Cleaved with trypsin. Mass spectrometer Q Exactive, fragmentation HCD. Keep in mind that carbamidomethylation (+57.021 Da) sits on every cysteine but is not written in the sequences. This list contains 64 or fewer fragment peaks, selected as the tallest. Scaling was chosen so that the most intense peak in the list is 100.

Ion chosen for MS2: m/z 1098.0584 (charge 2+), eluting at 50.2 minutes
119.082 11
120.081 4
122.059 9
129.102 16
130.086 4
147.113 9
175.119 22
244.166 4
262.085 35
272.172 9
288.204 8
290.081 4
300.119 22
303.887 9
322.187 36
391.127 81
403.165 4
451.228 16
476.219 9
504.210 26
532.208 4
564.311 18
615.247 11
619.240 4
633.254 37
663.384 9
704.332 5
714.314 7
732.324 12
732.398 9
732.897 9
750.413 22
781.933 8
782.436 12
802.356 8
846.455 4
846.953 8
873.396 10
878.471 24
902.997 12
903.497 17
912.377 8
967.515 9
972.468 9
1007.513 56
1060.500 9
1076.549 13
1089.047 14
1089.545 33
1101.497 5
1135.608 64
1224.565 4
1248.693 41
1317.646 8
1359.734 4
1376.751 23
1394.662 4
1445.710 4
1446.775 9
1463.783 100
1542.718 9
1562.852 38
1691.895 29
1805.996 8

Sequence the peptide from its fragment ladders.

At charge 2+, a precursor m/z of 1098.0584 gives a neutral mass of 2194.102 Da.

From the C-terminus, the y series, with water plus one proton (19.018) as its origin:
y1 175.119: +156.101 = R
y2 322.187: +147.068 = F
y3 451.228: +129.041 = E
y4 564.311: +113.083 = L/I
y5 663.384: +99.073 = V
y6 750.413: +87.029 = S
y7 878.471: +128.058 = Q
y8 1007.513: +129.042 = E
y9 1135.608: +128.095 = K
y10 1248.693: +113.085 = L/I
y11 1376.751: +128.058 = Q
y12 1463.783: +87.032 = S
y13 1562.852: +99.069 = V
y14 1691.895: +129.043 = E
Spacing between the final y ion and MH+: 503.21 = residues left unassigned

Stepping through the b ions from the N-terminus, beginning from a proton (1.007):
b2 262.085: +261.078 = maybe C(+57.02) + T, or M(+15.99) + N; order not shown
b3 391.127: +129.042 = E
b4 504.210: +113.083 = L/I
b5 633.254: +129.044 = E
b6 732.324: +99.070 = V
b 1060.500: +328.176 = residues left unassigned

Partial sequence: {261.078}ELEVSQLKEQSVLEFR. Leu and Ile weigh the same, so both are written L.

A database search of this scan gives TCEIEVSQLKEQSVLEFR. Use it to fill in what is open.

261.078 = TC[Carbamidomethyl] (calculated 261.078)
The whole peptide comes to 2194.094 Da, against 2194.102 measured.

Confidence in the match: 0.99
Peak assignments: {"120.08": "immonium F", "175.12": "y1", "262.09": "b2", "290.08": "int CE", "322.19": "y2", "391.13": "b3", "403.17": "int CEI", "451.23": "y3", "476.22": "a4", "504.21": "b4", "532.21": "int CEIE", "564.31": "y4", "615.25": "b5-18", "633.25": "b5", "663.38": "y5", "704.33": "a6", "714.31": "b6-18", "732.32": "b6", "732.40": "y12^2", "732.90": "y12^2+i", "750.41": "y6", "781.93": "y13^2", "782.44": "y13^2+i", "846.46": "y14^2", "846.95": "y14^2+i", "878.47": "y7", "903.00": "y15^2", "903.50": "y15^2+i", "967.52": "y16^2", "1007.51": "y8", "1060.50": "b9", "1089.05": "prec-18^2", "1089.55": "prec-17^2", "1135.61": "y9", "1248.69": "y10", "1359.73": "y11-17", "1376.75": "y11", "1463.78": "y12", "1562.85": "y13", "1691.90": "y14"}